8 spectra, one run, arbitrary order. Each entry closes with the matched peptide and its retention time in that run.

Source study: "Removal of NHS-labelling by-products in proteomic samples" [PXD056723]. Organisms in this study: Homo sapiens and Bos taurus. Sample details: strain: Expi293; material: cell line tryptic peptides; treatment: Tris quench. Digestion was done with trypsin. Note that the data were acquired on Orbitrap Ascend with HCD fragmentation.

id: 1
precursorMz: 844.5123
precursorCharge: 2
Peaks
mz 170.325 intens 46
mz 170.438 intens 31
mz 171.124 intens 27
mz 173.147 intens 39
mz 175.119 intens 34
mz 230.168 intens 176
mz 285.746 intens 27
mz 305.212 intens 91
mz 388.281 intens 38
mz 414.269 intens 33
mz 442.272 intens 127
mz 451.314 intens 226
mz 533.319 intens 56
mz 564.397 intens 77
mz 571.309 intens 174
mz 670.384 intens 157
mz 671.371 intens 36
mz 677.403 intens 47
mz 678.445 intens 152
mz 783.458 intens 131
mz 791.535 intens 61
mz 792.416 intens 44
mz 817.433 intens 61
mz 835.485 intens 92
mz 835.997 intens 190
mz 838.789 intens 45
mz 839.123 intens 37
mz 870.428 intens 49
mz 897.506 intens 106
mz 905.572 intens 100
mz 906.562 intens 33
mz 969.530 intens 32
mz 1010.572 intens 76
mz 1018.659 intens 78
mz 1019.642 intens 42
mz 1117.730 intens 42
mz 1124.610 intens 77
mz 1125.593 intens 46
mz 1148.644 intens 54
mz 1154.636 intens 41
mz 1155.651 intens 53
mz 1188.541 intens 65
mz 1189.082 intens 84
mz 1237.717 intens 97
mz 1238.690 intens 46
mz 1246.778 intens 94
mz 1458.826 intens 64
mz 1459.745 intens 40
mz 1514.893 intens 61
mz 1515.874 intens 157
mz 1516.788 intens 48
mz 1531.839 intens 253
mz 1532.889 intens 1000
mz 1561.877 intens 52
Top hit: (+304.21)-HEVININLK(+304.21)
Est. probability: 0.99
Alternatives: nothing close
Fragment ions: whole tag at 305.212 | b(1) at 442.272 | y(1) at 451.314 | y(2) at 564.397 | b(2) at 571.309 | b(3) at 670.384 | y(3) at 678.445 | b(4) at 783.458 | y(4) at 791.535 | prec-NH3^2+ at 835.997 | b(5) at 897.506 | y(5) at 905.572 | y(6) at 1018.659 | y(7) at 1117.730 | b(8) at 1237.717 | y(8) at 1246.778
Elution time: 53.1 minutes

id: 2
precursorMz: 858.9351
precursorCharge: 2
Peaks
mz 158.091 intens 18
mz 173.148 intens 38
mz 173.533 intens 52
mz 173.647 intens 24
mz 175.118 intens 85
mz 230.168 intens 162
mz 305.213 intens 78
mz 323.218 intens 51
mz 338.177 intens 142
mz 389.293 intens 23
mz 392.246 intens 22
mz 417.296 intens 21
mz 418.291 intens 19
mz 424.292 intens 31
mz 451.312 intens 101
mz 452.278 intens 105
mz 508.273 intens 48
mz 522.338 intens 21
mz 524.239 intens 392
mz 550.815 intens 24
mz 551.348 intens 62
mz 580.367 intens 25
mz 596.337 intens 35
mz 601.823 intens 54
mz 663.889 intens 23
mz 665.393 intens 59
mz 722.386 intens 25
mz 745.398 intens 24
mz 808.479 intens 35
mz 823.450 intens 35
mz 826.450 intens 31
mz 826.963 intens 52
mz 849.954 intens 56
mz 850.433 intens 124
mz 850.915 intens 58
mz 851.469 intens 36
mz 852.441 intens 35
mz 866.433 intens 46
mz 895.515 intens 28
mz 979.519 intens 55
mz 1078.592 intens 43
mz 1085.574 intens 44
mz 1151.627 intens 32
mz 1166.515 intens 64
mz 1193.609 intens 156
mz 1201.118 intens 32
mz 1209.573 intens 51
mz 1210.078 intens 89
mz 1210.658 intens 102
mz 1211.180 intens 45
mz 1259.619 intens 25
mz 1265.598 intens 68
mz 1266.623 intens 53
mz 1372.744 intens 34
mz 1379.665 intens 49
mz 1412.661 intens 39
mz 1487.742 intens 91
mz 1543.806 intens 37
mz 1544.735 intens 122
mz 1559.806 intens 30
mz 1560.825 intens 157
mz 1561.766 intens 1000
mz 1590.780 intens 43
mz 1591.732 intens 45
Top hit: (+304.21)-FVNWQVDGEYR
Est. probability: 0.99
Alternatives: nothing close
Fragment ions: y(1)-NH3 at 158.091 | y(1) at 175.118 | whole tag at 305.213 | y(2) at 338.177 | a(1) at 424.292 | b(1) at 452.278 | y(4) at 524.239 | b(2) at 551.348 | b(3) at 665.393 | prec-NH3^2+ at 850.433 | b(4) at 851.469 | b(5) at 979.519 | b(6) at 1078.592 | y(9) at 1166.515 | b(7) at 1193.609 | y(10) at 1265.598 | b(9) at 1379.665
Elution time: 60.8 minutes

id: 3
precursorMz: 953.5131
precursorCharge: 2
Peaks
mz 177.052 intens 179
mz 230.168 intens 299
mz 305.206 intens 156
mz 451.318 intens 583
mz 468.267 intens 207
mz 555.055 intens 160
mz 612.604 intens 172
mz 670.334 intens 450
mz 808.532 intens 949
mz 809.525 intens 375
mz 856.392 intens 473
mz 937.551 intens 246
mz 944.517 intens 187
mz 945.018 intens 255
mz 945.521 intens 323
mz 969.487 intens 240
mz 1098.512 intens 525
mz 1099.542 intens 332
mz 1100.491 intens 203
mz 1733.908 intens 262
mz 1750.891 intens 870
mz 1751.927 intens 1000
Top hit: (+304.21)-YSDADIEPFLK(+304.21)
Est. probability: 0.99
Alternatives: nothing close
Fragment ions: y(1) at 451.318 | b(3) at 670.334 | y(4) at 808.532 | b(5) at 856.392 | y(5) at 937.551 | prec-H2O^2+ at 944.517 | prec-NH3^2+ at 945.018 | prec-NH3^2+ isotope at 945.521 | b(6) at 969.487 | b(7) at 1098.512
Elution time: 67.8 minutes

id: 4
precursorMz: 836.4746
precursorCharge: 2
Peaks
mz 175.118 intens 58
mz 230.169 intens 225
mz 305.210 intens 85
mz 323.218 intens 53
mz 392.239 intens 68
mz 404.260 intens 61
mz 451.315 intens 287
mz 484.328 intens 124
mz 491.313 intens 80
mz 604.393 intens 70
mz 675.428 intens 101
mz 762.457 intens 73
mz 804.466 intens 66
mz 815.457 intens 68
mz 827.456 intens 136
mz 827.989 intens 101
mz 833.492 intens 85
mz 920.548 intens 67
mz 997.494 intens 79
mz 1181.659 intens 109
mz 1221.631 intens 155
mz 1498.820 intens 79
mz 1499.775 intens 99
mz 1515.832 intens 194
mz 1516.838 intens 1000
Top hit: (+304.21)-SVLASASWDK(+304.21)
Est. probability: 0.99
Alternatives: nothing close
Fragment ions: whole tag at 305.210 | b(1) at 392.239 | y(1) at 451.315 | b(2) at 491.313 | b(3) at 604.393 | b(4) at 675.428 | b(5) at 762.457 | prec-H2O^2+ at 827.456 | b(6) at 833.492 | b(7) at 920.548 | y(8) at 1181.659 | b(9) at 1221.631
Elution time: 57.3 minutes

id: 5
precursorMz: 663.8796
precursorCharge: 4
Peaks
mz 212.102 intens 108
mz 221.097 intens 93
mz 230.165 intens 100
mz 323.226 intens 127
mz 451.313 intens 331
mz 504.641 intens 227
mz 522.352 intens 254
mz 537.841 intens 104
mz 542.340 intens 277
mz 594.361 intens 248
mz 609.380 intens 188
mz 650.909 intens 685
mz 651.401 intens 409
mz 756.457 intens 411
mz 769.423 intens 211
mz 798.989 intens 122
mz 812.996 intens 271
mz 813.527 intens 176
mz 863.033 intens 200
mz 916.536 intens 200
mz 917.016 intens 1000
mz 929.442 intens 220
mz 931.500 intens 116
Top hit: (+304.21)-K(+304.21)AHEILPNLVC(+57.02)C(+57.02)SAK(+304.21)
Est. probability: 0.99
Alternatives: nothing close
Fragment ions: internal PN at 212.102 | y(1) at 451.313 | b(8)^3+ at 504.641 | y(2) at 522.352 | b(9)^3+ at 542.340 | b(5)^2+ at 594.361 | y(3) at 609.380 | b(6)^2+ at 650.909 | b(8)^2+ at 756.457 | y(4) at 769.423 | b(9)^2+ at 812.996 | y(5) at 929.442
Elution time: 52.7 minutes

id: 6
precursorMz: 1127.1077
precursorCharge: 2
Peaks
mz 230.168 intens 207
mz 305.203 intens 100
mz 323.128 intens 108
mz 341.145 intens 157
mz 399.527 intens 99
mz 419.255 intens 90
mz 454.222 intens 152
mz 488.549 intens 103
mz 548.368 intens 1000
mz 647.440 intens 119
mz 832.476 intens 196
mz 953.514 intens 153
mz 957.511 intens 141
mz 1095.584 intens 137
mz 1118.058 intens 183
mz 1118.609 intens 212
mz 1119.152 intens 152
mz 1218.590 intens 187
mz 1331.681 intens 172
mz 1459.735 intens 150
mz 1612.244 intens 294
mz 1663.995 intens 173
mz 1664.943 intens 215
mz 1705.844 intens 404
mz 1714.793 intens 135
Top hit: (+304.21)-NNGNWQEALQFVPK(+304.21)
Est. probability: 0.99
Alternatives: nothing close
Fragment ions: b(1) at 419.255 | y(2) at 548.368 | y(3) at 647.440 | y(11)^2+ at 832.476 | prec-NH3^2+ at 1118.609 | b(8) at 1218.590 | b(9) at 1331.681 | b(10) at 1459.735 | b(12) at 1705.844
Elution time: 71.9 minutes

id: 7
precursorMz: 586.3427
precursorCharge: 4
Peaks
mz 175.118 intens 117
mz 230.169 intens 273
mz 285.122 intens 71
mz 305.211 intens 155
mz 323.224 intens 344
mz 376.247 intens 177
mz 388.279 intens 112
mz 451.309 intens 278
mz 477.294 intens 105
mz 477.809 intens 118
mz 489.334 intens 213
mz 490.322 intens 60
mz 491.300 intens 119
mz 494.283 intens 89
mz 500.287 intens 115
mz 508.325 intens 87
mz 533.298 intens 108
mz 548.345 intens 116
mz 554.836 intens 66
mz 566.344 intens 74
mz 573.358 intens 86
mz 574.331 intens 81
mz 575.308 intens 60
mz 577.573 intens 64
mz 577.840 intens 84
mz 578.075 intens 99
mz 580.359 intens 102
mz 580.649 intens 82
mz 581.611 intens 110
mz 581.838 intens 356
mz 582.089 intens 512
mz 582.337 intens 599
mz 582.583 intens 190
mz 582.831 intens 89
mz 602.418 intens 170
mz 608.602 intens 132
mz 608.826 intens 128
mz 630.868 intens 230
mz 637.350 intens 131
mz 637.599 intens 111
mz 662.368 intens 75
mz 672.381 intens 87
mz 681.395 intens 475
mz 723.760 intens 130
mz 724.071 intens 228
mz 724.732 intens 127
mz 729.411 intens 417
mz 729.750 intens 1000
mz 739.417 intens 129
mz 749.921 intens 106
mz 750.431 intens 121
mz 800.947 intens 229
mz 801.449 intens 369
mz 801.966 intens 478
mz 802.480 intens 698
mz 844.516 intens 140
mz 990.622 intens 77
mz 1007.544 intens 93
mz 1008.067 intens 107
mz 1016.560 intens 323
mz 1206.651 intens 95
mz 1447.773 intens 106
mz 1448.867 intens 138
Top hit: (+304.21)-AILQNHTDFK(+304.21)DK(+304.21)
Est. probability: 0.99
Alternatives: nothing close
Fragment ions: whole tag at 305.211 | b(1) at 376.247 | y(1) at 451.309 | b(2) at 489.334 | b(6)^2+ at 491.300 | y(7)^3+ at 500.287 | b(7)-NH3^2+ at 533.298 | y(2) at 566.344 | y(4)^2+ at 573.358 | prec-H2O^4+ at 581.838 | prec-NH3^4+ at 582.089 | prec-NH3^4+ isotope at 582.337 | prec-NH3^4+ 2nd isotope at 582.583 | prec-NH3^4+ 3rd isotope at 582.831 | b(3) at 602.418 | y(5)^2+ at 630.868 | y(6)-H2O^2+ at 672.381 | y(6)^2+ at 681.395 | y(7)^2+ at 749.921 | b(5) at 844.516
Elution time: 45.8 minutes

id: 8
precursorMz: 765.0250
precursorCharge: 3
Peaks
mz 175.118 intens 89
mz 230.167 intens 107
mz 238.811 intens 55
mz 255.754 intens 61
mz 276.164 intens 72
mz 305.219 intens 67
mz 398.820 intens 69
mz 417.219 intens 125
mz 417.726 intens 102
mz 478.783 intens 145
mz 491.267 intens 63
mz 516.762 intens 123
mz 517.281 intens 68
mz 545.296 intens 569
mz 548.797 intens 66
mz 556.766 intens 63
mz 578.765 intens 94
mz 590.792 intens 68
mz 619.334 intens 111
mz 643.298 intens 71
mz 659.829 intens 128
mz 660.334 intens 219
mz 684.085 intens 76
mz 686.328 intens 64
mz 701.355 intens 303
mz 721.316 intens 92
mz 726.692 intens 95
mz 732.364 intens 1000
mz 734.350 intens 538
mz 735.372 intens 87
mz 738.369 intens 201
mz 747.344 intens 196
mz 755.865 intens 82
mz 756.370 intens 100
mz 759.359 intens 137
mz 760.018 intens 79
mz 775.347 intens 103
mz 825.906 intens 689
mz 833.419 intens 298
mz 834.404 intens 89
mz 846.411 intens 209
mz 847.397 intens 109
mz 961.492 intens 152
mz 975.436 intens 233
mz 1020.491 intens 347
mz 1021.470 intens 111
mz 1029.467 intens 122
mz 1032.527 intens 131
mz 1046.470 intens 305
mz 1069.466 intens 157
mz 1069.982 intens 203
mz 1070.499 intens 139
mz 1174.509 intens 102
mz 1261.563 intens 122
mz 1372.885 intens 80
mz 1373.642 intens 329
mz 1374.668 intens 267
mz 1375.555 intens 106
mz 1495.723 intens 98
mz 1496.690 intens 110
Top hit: (+304.21)-DAQDVQASQAEADQQQTR
Est. probability: 0.99
Alternatives: nothing close
Fragment ions: y(1) at 175.118 | y(2) at 276.164 | b(2) at 491.267 | y(10)-H2O^2+ at 578.765 | b(3) at 619.334 | y(5)-NH3 at 643.298 | y(5) at 660.334 | b(4) at 734.350 | prec-NH3^3+ at 759.359 | y(6) at 775.347 | b(5) at 833.419 | y(7) at 846.411 | b(6) at 961.492 | y(8) at 975.436 | y(9)-NH3 at 1029.467 | b(7) at 1032.527 | y(9) at 1046.470 | y(11) at 1261.563
Elution time: 27.9 minutes